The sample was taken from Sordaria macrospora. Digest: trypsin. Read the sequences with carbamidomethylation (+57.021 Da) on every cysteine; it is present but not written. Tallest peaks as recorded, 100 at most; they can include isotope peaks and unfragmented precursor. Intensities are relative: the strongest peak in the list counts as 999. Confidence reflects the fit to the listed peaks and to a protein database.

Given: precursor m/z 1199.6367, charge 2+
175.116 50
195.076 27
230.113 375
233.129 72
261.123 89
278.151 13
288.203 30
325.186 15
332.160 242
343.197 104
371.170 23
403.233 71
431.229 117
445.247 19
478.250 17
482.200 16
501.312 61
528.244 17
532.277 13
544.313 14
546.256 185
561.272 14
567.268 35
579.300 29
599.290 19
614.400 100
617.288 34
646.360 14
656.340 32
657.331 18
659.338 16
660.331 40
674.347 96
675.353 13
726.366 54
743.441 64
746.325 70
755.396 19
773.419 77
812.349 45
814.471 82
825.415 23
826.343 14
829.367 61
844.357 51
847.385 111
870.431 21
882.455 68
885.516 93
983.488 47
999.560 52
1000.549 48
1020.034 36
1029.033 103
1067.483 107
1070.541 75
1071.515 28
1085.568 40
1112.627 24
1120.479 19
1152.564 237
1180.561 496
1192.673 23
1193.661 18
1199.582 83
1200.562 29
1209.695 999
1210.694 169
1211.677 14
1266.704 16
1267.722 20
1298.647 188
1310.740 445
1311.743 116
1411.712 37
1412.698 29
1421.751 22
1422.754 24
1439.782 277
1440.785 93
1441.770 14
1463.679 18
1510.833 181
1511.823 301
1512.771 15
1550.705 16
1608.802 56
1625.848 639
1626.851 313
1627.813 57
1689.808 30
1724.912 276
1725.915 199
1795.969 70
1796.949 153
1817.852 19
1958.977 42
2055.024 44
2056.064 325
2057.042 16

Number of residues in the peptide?
22 residues.

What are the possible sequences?
TQLPYAVDAETPLNAAELNVLR
Probability correct: 0.99

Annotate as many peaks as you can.
y1 +R 175.12
y2 +L 288.20
y4 +NV 501.31
y5 +L 614.40
y6 +E 743.44
y7 +A 814.47
y8 +A 885.52
y9 +N 999.56
y10 +L 1112.63
y11 +P 1209.70
y12 +T 1310.74
y13 +E 1439.78
y14 +A 1510.83
y15 +D 1625.85
y16 +V 1724.91
y17 +A 1795.97
y19 +PY 2056.06
b2 +TQ 230.11
b3 +L 343.20
b6 +PYA 674.35
b7 +V 773.42
y11-NH3 1192.67
y13-NH3 1422.75
y15-NH3 1608.80
y19-NH3(2+) 1020.03
b3-H2O 325.19
b6-H2O 656.34
b6-NH3 657.33
b8-H2O 870.43
int PY-CO 233.13
int PY 261.12
int PYA 332.16
int PYAV 431.23
int LPYA 445.25
int PYAVD 546.26
int PYAVDA 617.29
b6 13C 675.35
y11 13C 1210.69
y12 13C 1311.74
y13 13C 1440.79
y15 13C 1626.85
y16 13C 1725.92
Looks chimeric with: FYTERDPSAIPWSETGADYIVESTGVFTTTEK/3 at m/z 1199.90, with y4 478.25, y5 579.30, y6 726.37, y8 882.46, b9 1067.48, y10 1070.54, b10 1180.56, y11 1199.58, y12 1298.65, y15 1689.81